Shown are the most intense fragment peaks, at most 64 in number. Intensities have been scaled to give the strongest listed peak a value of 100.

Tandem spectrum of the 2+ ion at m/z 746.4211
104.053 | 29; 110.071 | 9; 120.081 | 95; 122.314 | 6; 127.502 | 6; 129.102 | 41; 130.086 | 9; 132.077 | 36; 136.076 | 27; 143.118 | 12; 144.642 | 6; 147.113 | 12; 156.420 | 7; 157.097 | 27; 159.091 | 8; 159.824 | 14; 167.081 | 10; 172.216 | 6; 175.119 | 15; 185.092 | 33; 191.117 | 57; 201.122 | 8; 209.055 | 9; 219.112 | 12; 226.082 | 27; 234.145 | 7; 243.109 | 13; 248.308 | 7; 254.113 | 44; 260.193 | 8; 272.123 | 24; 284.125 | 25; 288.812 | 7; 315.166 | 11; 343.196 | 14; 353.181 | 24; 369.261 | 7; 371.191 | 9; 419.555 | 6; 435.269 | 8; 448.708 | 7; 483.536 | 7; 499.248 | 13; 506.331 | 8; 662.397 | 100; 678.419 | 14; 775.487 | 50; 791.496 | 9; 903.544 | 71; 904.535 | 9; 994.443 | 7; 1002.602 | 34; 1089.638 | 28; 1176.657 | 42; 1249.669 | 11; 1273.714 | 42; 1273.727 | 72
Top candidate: AFPSSVQIGGLFIR
ID confidence: 99%
Modified residues: none; Chemical formula: C70H110N18O18; Error: +2.1 ppm; Explained intensity: 60%; Bond coverage: 9 of 13; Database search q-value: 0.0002; Protein: Glutamate receptor 4 (GRIA4, P48058); Location: 22-35; Protein's organism: Homo sapiens; Precursor neutral mass: 1490.828 Da; Specificity: one end was not made by the enzyme; Residues the ladder does not order: A1-F2, G9-L11, F12-I13
Labelled peaks: y1 175.12; y3 435.27; y6 662.40; y7 775.49; y8 903.54; y9 1002.60; y10 1089.64; y11 1176.66; y12 1273.73; b2 219.11; a2 191.12; internal PS-CO 157.10; internal PS-H2O 167.08; internal PS 185.09; internal PSS-H2O 254.11; internal PSS 272.12; internal SVQ 315.17; internal PSSV 371.19; internal PSSVQ 499.25; F immonium 120.08

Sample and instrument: Sample organism: Homo sapiens. Experimental condition: material: cerebrospinal fluid. The peptides result from digestion with trypsin. Instrument of acquisition: Q Exactive. These are deconvoluted peaks, so an ion of higher charge, the precursor included, can appear at its 1+ m/z.